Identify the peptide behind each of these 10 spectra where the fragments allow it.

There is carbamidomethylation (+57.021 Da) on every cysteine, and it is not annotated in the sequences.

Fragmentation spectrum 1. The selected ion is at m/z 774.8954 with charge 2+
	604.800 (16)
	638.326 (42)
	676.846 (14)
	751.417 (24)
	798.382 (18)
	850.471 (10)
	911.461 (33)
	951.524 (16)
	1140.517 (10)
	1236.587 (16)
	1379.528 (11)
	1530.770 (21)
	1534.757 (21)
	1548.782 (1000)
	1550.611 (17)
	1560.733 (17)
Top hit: DHMK[+86.0368]TVLPPDGPR - 35%
Marked peaks: y6 = 638.326; y7 = 751.417; b6 = 798.382; y8 = 850.471; b7 = 911.461; y9 = 951.524; parent = 1548.782

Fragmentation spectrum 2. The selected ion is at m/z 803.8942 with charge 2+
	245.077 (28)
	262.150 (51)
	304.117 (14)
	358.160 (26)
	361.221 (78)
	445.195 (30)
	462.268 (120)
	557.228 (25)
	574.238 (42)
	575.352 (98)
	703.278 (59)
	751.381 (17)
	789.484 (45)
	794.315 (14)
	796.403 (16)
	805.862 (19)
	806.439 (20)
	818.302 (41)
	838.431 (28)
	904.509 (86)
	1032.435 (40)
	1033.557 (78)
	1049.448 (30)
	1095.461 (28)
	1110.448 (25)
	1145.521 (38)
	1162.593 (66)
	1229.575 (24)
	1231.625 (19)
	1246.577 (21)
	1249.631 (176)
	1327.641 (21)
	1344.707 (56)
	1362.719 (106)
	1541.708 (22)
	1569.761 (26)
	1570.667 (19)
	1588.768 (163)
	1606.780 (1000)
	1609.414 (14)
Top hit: DELSEEDK[+86.0368]LTVSR - 90%
Calculated monoisotopic mass: 1605.7734 Da
Termini: one end was not made by the enzyme
Marked peaks: b2 = 245.077; y2 = 262.150; b3 = 358.160; y3 = 361.221; b4 = 445.195; y4 = 462.268; b5 = 574.238; y5 = 575.352; b6 = 703.278; y6 = 789.484; b7 = 818.302; y7 = 904.509; b8 = 1032.435; y8 = 1033.557; b9 = 1145.521; y9 = 1162.593; y10-H2O = 1231.625; b10 = 1246.577; y10 = 1249.631; b11-H2O = 1327.641; y11-H2O = 1344.707; y11 = 1362.719; parent = 1606.780

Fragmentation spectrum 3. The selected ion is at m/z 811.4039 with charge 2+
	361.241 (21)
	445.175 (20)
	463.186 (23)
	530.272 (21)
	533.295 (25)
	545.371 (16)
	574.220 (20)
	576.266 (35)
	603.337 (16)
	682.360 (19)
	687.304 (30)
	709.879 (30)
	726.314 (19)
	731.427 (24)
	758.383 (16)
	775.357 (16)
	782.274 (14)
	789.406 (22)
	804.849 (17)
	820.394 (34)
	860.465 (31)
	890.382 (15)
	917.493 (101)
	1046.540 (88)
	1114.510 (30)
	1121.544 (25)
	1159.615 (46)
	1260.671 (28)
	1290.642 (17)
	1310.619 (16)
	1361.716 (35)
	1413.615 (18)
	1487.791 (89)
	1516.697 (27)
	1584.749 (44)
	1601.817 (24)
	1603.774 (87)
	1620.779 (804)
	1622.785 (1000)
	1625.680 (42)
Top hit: METTIEGEGEALK[+86.0368]K - 80% / METTIEGEGEALKK[+86.0368] - 5%
Marked peaks for the first candidate: y2 = 361.241; b4-H2O = 445.175; b4 = 463.186; y4 = 545.371; b5 = 576.266; b6-H2O = 687.304; y6 = 731.427; y7 = 860.465; y8 = 917.493; y9 = 1046.540; y10 = 1159.615; y11 = 1260.671; y12 = 1361.716

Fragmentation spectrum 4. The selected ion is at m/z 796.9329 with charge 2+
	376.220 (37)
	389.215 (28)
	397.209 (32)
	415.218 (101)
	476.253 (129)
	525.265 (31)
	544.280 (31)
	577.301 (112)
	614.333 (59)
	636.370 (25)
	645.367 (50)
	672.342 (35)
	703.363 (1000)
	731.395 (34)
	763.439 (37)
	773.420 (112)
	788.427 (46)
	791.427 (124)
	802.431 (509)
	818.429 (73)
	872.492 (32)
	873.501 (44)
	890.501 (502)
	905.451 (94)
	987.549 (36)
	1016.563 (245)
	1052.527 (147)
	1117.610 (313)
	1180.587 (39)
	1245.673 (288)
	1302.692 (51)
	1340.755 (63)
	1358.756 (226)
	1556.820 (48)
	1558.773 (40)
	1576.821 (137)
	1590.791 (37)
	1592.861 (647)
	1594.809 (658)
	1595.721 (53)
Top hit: SFLQTK[+86.0368]VPETTQK - 90%
Calculated monoisotopic mass: 1591.8457 Da
Termini: one end was not made by the enzyme
Marked peaks: y3 = 376.220; b4 = 476.253; b5 = 577.301; y10-H2O 2+ = 614.333; y6 = 703.363; a6 = 763.439; b6-H2O = 773.420; parent-NH3 2+ = 788.427; b6 = 791.427; y7 = 802.431; b7-H2O = 872.492; b7 = 890.501; b8 = 987.549; y8 = 1016.563; y9 = 1117.610; y10 = 1245.673; y11-H2O = 1340.755; y11 = 1358.756; parent = 1592.861

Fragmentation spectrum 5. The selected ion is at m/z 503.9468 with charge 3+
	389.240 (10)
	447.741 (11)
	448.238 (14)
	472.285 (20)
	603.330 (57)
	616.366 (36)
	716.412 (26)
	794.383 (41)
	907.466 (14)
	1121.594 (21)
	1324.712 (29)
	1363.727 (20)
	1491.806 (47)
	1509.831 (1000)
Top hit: GKEHEVK[+86.0368]NLLEK - 35%
Marked peaks: y3 = 389.240; b7 2+ = 447.741; y5 = 616.366; b9 = 1121.594; y10 = 1324.712; b11 = 1363.727; parent = 1509.831

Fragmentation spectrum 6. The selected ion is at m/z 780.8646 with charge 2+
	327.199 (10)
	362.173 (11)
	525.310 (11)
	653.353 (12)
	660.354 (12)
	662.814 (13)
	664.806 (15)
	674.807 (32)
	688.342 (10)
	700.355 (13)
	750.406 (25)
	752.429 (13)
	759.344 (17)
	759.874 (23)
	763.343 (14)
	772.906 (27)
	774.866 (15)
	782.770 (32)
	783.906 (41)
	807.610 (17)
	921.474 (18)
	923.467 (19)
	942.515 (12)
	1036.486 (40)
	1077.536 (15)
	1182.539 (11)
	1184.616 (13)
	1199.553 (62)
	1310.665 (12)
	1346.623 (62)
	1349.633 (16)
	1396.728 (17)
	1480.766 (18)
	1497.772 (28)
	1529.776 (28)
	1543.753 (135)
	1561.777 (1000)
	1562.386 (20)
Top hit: DVFYDGNPK[+86.0368]YEK - 30% / DVFYDGNPKYEK[+86.0368] - 5%
Marked peaks for the first candidate: b3 = 362.173; y4 = 653.353; y10-H2O 2+ = 664.806; y5 = 750.406; y7 = 921.474; y8 = 1036.486; y9-NH3 = 1182.539; y9 = 1199.553; y10 = 1346.623

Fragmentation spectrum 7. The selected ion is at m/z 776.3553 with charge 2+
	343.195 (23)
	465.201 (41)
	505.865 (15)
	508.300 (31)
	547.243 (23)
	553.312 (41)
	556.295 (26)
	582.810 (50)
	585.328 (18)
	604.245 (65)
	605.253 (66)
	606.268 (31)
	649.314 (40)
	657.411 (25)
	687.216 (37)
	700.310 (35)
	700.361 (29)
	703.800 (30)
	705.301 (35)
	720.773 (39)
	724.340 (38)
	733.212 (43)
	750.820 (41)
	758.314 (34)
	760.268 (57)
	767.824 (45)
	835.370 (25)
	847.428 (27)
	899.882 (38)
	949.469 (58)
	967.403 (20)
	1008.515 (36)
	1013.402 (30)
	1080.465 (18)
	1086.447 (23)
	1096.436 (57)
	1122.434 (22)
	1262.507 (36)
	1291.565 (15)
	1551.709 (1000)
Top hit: GK[+86.0368]ALEDFTGPDCR - 35%
Marked peaks: b3 = 343.195; b5 = 585.328; y5 = 604.245; y10 2+ = 605.253; b6 = 700.361; y6 = 705.301; b7 = 847.428; y8 = 967.403; y9 = 1096.436; parent = 1551.709

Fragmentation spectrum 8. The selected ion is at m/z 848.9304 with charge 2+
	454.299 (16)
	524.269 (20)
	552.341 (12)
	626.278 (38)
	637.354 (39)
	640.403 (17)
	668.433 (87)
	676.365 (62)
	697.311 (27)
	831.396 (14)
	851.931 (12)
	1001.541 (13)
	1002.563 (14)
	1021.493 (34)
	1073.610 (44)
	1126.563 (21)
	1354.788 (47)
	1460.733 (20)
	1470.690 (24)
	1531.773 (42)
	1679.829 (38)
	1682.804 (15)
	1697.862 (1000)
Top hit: ISSDLDGHPVPK[+86.0368]QAF - 40%
Marked peaks: y5 = 676.365; b10 = 1021.493; b13 = 1460.733; b14 = 1531.773

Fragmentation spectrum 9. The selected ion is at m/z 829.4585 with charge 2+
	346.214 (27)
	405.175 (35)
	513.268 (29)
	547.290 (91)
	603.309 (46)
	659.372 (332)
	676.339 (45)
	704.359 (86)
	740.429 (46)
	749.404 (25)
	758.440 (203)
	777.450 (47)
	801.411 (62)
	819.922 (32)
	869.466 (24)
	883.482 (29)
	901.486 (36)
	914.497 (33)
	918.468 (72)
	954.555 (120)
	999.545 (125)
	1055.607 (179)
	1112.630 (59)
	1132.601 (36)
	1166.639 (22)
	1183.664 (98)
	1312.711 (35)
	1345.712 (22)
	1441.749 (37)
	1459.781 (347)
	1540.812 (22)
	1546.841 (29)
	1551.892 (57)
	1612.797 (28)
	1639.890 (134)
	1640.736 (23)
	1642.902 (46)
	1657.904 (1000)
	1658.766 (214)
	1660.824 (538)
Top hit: AQIAAAK[+86.0368]EICQAIGK - 40%
Marked peaks: y6 = 676.339; b7 = 740.429; b8 = 869.466; y8 = 918.468; y9 = 1132.601; y12 = 1345.712

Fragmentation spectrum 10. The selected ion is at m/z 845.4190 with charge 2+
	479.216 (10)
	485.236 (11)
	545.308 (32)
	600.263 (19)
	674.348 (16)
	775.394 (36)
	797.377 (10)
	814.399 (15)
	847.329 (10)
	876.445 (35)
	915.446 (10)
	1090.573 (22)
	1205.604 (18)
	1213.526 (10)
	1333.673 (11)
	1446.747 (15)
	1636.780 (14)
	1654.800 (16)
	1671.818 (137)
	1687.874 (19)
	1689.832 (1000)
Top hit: QDLQDK[+86.0368]TTEEQLR - 90%
Calculated monoisotopic mass: 1688.8217 Da
Marked peaks: b4 = 485.236; y4 = 545.308; b5 = 600.263; y5 = 674.348; y6 = 775.394; b6-NH3 = 797.377; b6 = 814.399; y7 = 876.445; b7 = 915.446; y8 = 1090.573; y9 = 1205.604; y10 = 1333.673; y11 = 1446.747; parent = 1689.832

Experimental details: The sample analysed here came from Mus musculus. Digestion protease: trypsin. Instrument = timsTOF Pro. Charge deconvolution was applied to those fragments whose charge was readable.